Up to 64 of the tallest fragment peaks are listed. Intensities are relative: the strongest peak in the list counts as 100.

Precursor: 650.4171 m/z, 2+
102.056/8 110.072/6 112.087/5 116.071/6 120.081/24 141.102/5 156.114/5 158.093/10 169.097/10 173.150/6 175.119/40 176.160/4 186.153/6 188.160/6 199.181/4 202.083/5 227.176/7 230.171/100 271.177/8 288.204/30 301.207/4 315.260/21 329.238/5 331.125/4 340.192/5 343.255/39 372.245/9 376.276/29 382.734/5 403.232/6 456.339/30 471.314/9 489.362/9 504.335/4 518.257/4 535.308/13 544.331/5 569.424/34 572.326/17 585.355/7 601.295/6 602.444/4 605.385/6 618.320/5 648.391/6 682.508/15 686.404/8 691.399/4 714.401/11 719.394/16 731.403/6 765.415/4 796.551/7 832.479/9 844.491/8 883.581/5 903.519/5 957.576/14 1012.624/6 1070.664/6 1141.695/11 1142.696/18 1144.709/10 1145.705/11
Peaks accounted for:
175.119,y1 +R
288.204,y2 +L
618.320,y5 +NSE
731.403,y6 +I
844.491,y7 +L
957.576,y8 +L
343.255,b1 +[TMT6plex]-L
456.339,b2 +L
569.424,b3 +L
682.508,b4 +I
796.551,b5 +N
883.581,b6 +S
1012.624,b7 +E
158.093,y1-17
271.177,y2-17
601.295,y5-17
315.260,a1
331.125,int. NSE
102.056,E immonium
112.087,R-17 immonium
230.171,whole tag
Best candidate: [TMT6plex]-LLLINSELR
How sure: almost certain
Modified residues: a TMT 6/10/11-plex tag on the N-terminus
Chemical formula: C56[13C]4H107N14[15N]O16
Precursor mass error: +5.5 ppm
Explained intensity: 53%
Bonds covered: 8 of 8
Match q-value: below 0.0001
Source protein: Rab-interacting lysosomal protein (Rilp, Q5ND29)
Residues: 150-158
Species: Mus musculus
Precursor neutral mass: 1298.820 Da
Order taken from the database: none

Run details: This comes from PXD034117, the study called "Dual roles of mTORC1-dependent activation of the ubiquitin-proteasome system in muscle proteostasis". Organism(s): Mus musculus. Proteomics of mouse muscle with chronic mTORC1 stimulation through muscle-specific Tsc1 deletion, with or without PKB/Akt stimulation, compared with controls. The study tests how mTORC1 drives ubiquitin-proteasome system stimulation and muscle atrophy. Recorded for this sample: material: skeletal muscle. Digest: trypsin. Instrument = Q Exactive HF.